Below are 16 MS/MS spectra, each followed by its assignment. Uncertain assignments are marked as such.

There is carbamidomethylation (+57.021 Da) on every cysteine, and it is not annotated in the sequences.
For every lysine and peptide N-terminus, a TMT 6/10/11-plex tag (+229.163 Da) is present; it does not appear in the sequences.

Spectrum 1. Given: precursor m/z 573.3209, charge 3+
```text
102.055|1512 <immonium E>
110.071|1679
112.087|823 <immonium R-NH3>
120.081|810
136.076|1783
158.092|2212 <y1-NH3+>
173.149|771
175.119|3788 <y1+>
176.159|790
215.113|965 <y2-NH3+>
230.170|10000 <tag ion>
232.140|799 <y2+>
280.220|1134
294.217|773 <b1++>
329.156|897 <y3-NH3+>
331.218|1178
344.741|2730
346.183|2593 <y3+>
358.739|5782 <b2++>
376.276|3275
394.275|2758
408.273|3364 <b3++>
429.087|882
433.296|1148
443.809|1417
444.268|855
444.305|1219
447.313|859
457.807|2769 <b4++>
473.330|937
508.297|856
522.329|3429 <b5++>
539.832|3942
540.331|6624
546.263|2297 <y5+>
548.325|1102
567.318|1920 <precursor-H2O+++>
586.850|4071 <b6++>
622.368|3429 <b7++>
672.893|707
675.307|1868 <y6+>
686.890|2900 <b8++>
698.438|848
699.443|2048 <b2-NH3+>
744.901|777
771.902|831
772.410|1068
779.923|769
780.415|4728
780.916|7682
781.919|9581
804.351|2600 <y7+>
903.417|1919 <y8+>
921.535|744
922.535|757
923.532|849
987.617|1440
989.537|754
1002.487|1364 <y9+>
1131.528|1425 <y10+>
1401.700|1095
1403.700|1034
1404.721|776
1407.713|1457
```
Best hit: KEVVEEAENGR
ID confidence: firm
Order taken from the database: none

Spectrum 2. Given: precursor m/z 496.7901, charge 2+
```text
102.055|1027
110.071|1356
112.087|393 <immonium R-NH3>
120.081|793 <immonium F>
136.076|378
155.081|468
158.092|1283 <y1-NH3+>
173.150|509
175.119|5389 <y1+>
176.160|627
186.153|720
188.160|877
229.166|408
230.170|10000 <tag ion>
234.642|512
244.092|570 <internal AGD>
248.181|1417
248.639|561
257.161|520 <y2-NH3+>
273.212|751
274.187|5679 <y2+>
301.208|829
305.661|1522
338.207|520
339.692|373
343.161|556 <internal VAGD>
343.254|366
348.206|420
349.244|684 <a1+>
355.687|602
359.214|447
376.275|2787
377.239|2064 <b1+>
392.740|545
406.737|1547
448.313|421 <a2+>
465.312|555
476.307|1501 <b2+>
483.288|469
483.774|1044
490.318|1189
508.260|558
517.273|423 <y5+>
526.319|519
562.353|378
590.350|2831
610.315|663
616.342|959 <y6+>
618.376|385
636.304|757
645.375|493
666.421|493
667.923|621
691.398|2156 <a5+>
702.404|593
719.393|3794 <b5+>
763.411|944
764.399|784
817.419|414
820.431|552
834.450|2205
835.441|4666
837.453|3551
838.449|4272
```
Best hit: FVAGDVR
ID confidence: good
Species: Rattus norvegicus | Order taken from the database: A3-D5

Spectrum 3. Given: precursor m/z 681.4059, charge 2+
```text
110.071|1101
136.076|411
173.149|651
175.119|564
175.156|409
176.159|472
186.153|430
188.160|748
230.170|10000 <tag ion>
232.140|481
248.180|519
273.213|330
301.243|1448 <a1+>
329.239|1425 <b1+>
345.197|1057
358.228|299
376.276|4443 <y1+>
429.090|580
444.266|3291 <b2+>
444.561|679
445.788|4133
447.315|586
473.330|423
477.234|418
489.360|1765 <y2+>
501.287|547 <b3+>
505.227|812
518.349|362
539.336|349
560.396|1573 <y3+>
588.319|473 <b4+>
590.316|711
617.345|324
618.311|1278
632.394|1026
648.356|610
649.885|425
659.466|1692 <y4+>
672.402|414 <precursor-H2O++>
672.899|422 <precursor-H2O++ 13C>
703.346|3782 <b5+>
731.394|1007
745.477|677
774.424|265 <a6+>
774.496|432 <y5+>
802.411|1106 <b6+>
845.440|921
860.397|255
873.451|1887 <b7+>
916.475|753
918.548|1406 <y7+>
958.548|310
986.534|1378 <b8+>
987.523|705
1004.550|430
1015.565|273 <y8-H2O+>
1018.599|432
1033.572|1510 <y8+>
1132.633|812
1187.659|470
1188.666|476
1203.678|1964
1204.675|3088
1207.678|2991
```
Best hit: VDGSDVALK
ID confidence: firm
Species: Rattus norvegicus | Order taken from the database: none

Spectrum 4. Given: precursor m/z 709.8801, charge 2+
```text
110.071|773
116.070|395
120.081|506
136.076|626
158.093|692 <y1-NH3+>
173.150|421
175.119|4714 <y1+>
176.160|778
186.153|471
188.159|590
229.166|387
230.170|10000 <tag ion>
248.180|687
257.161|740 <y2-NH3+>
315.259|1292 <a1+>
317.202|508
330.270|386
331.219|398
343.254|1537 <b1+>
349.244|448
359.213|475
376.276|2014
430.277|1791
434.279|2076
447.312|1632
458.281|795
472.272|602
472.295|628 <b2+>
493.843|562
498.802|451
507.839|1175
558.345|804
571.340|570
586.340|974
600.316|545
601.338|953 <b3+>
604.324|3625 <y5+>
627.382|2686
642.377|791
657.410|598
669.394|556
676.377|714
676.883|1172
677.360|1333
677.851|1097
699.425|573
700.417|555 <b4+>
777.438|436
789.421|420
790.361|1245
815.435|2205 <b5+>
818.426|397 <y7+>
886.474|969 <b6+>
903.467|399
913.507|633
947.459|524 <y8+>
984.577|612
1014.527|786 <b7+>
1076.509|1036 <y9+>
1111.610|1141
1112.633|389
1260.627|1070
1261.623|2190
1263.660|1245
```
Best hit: IEEVDAQMVR
ID confidence: firm
Species: Rattus norvegicus | Order taken from the database: M8-V9

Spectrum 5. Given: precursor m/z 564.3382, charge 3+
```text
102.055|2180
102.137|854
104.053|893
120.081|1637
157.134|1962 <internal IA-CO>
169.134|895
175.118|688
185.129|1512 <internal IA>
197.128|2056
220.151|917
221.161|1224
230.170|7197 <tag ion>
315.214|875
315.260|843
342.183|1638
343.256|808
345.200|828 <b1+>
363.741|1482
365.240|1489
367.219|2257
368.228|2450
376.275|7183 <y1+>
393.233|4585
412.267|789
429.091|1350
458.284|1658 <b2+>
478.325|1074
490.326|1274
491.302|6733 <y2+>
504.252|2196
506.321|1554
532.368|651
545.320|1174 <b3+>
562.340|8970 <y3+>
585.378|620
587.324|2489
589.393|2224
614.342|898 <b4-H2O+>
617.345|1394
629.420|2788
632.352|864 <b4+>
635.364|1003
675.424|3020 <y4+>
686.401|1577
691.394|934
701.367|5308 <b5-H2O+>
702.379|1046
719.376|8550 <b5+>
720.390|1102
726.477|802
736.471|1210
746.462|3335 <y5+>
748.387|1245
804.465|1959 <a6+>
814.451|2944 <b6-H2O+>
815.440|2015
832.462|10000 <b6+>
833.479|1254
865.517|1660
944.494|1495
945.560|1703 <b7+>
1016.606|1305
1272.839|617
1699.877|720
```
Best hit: DISSSLIALADK
ID confidence: firm
Species: Rattus norvegicus | Order taken from the database: none

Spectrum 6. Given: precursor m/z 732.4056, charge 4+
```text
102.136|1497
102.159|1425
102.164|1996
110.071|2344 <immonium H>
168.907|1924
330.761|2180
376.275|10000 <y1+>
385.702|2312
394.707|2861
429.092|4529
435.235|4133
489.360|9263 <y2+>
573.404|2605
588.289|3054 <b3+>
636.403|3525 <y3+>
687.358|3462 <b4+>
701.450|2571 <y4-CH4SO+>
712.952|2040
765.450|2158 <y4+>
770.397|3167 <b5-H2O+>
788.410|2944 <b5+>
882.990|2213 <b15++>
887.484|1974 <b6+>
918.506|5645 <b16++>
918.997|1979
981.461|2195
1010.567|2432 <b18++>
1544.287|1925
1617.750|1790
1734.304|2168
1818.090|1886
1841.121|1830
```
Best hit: DDQVTVIGAGVTLHEALAAAEM[+15.9949]LK
ID confidence: good
Species: Rattus norvegicus | Order taken from the database: D1-Q3, I7-E15, L17-A18

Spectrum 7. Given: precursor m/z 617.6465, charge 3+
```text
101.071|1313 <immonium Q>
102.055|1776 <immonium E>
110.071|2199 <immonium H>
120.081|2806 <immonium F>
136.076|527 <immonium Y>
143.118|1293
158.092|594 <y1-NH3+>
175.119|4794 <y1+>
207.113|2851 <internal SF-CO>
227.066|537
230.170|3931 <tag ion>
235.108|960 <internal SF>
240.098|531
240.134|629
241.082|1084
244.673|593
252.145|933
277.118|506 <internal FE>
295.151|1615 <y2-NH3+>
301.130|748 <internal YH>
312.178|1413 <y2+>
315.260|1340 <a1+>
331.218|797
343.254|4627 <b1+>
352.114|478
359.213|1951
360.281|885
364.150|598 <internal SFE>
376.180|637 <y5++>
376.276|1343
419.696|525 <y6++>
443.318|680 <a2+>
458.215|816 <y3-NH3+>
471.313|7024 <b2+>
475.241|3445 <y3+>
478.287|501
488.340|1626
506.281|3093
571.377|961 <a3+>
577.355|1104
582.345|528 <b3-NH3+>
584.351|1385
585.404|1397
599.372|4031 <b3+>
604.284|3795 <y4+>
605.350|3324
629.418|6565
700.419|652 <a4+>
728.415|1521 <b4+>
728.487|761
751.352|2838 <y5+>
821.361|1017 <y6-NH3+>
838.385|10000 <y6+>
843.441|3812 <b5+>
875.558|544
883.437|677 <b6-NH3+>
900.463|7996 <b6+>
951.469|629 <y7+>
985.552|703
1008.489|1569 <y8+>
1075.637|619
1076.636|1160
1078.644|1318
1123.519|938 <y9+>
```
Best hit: LQQEDGISFEYHR
ID confidence: firm
Species: Rattus norvegicus | Order taken from the database: none

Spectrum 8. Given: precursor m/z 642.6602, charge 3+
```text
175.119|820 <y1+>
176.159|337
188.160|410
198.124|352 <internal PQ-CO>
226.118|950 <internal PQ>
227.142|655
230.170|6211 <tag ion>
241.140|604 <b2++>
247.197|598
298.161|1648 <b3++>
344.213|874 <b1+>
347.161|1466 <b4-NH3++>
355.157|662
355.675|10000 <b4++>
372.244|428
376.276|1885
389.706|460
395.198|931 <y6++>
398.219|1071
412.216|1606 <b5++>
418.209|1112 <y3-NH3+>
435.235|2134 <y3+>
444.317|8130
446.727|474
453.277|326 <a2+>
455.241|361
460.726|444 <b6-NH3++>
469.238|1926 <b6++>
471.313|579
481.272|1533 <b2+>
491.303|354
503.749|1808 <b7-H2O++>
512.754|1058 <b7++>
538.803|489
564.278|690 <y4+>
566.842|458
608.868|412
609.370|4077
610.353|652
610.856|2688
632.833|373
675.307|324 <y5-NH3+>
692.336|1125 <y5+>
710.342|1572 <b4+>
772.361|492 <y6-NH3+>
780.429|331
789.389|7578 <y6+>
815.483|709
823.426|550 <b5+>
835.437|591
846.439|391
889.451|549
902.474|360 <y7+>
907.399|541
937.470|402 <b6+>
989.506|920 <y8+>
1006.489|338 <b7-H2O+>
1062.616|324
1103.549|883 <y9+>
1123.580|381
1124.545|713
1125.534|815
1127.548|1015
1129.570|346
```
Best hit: NHNDLNSLPQEPYR
ID confidence: firm
Species: Rattus norvegicus | Order taken from the database: P12-Y13

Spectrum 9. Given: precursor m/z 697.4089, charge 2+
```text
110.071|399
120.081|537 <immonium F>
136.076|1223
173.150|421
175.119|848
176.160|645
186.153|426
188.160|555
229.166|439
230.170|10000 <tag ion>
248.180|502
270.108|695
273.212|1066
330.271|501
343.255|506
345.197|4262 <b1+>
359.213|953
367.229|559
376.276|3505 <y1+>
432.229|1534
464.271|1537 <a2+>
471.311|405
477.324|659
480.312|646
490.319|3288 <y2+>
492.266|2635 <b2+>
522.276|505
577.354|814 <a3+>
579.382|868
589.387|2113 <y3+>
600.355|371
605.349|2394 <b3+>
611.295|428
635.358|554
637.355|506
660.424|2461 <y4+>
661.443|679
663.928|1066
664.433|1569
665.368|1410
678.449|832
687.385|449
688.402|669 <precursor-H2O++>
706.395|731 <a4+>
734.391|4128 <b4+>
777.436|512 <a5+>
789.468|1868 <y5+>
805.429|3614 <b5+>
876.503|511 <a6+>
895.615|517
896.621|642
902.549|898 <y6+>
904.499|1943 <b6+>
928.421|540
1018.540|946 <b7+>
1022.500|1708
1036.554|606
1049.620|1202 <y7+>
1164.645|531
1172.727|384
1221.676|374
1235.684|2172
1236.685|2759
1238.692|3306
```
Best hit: DFLEAVNK
ID confidence: firm
Species: Rattus norvegicus | Order taken from the database: none

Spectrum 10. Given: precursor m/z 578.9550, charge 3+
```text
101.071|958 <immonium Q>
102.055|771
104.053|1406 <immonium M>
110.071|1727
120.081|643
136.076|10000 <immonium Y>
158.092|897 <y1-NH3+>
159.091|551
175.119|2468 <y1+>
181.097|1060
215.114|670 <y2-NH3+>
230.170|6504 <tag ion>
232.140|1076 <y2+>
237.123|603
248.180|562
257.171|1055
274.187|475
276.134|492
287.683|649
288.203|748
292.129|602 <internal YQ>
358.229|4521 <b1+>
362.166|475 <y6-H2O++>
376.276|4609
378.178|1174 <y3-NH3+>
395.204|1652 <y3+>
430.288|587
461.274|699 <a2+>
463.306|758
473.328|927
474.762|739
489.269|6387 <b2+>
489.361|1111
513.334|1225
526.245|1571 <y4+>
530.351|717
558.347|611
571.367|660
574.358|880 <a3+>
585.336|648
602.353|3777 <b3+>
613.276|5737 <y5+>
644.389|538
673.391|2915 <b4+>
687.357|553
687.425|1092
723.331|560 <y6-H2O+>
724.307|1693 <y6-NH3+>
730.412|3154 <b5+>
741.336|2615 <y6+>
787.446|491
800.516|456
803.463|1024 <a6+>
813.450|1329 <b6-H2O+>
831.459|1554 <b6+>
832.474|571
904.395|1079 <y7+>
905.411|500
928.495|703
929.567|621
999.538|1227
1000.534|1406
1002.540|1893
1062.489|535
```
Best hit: QMIAGTYQSMYGR
ID confidence: firm
Order taken from the database: none

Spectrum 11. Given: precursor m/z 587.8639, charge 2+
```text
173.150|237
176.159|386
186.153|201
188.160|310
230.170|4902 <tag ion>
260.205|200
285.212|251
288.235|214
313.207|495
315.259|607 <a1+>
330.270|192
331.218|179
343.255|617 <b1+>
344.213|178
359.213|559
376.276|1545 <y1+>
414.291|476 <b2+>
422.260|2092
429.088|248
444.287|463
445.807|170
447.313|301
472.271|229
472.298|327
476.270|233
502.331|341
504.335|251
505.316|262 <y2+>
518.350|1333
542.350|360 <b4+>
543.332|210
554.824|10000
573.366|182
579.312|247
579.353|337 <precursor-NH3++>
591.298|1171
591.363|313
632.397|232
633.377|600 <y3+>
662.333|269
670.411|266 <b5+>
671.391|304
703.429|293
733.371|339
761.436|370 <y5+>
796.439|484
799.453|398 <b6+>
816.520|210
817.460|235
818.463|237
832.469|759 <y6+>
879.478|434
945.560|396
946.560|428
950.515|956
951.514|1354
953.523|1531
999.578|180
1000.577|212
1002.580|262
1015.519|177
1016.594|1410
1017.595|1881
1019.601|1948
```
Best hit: IAAGQEK
ID confidence: good
Order taken from the database: A3-G4

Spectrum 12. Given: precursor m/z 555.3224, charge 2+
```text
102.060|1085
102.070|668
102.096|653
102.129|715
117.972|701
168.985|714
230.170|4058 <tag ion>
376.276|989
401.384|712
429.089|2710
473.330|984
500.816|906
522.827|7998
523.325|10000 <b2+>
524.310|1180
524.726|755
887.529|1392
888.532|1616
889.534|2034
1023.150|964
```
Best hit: RHVPESR
ID confidence: tentative

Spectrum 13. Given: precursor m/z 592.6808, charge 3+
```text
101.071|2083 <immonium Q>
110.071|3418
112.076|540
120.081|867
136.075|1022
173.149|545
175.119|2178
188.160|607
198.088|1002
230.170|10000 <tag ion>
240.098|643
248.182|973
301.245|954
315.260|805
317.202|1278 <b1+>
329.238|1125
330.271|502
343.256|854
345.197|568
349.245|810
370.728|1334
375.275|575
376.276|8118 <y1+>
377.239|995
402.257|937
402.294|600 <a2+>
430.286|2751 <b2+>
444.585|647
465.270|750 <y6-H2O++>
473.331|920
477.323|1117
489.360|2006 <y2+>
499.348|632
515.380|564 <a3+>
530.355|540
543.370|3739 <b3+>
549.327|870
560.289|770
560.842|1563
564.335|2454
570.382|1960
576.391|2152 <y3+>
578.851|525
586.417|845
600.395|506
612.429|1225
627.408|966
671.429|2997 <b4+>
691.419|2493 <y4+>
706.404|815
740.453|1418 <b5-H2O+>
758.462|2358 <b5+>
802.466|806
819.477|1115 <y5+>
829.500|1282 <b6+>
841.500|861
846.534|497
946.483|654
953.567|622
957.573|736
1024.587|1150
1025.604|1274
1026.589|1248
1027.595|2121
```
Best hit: SIIQSAQQDSIK
ID confidence: firm
Order taken from the database: none

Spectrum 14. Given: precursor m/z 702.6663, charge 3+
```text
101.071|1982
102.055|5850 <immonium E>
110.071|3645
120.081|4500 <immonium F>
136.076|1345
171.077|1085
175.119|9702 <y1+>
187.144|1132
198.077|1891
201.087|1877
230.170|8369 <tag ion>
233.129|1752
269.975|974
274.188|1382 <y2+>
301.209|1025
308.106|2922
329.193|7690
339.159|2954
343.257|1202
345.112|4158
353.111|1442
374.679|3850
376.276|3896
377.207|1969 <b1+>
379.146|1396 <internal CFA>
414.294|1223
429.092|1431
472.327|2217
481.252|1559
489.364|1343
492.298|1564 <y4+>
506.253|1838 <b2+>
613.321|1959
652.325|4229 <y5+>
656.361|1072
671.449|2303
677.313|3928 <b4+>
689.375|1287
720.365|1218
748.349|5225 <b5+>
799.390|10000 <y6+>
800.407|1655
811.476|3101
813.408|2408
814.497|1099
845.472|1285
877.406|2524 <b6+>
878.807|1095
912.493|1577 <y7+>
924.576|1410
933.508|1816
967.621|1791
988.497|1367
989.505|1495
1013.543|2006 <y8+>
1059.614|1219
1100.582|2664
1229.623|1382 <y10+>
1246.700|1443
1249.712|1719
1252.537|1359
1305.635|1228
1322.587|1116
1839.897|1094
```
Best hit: M[+15.9949]EGNAEESTLFCFAVR
ID confidence: firm
Species: Rattus norvegicus | Order taken from the database: G3-N4, E7-S8, F13-A14

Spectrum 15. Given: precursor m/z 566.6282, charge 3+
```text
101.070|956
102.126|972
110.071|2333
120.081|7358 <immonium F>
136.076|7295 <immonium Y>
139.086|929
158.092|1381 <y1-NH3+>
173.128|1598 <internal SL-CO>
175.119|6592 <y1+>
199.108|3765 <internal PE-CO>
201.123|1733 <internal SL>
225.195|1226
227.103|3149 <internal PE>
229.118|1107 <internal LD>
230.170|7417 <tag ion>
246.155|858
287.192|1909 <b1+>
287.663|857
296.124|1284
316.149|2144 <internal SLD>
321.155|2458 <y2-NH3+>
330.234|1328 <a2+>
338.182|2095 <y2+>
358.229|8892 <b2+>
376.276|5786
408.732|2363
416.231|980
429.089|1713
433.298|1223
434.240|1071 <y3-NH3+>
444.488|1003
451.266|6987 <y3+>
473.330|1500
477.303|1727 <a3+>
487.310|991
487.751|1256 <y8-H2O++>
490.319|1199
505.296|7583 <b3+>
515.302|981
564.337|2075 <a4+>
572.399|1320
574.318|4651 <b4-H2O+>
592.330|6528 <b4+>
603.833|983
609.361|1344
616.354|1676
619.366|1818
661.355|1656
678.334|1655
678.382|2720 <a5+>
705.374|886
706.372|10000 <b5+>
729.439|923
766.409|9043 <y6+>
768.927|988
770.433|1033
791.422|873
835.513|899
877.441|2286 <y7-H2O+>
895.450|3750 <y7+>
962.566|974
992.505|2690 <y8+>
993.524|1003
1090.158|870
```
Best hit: GAFSNPESLDLYR
ID confidence: firm
Species: Rattus norvegicus | Order taken from the database: S8-D10

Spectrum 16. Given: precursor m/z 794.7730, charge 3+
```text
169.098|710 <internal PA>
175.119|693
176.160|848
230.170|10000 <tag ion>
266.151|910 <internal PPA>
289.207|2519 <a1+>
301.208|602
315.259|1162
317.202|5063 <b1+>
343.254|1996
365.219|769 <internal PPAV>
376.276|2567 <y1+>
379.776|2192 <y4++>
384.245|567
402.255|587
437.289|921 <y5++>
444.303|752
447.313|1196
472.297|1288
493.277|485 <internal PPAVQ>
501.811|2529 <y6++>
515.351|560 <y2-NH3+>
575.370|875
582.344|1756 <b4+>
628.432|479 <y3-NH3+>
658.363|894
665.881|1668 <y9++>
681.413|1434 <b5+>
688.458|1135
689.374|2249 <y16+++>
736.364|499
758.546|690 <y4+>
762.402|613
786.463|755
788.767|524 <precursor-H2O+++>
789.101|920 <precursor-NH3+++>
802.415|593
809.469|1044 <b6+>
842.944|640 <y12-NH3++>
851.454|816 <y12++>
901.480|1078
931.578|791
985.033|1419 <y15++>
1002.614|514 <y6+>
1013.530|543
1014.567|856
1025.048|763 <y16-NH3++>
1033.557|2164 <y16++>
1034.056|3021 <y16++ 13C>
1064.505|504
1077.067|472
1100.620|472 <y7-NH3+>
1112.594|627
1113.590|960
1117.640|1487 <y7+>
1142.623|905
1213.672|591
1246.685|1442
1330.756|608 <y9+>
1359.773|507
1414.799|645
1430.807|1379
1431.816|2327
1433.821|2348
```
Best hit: SPPAVQQDNVDEDLIRK
ID confidence: firm
Species: Rattus norvegicus | Order taken from the database: P3-A4, Q7-D8, N9-V10, L14-R16

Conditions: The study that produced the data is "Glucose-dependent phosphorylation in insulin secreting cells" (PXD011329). Origin (species): Rattus norvegicus. The study asks how glucose stimulation changes protein phosphorylation and kinase activity over time in insulin-secreting rat beta-cells. INS-1E cells were exposed to high glucose (16.7 mM) or kept at low glucose (2.5 mM) for 5, 30 and 60 min. Samples were TMT10plex-multiplexed, so each run holds several conditions, and both phospho-enriched and non-enriched fractions were analysed. The digest was prepared with trypsin. MS/MS acquired on LTQ Orbitrap Elite.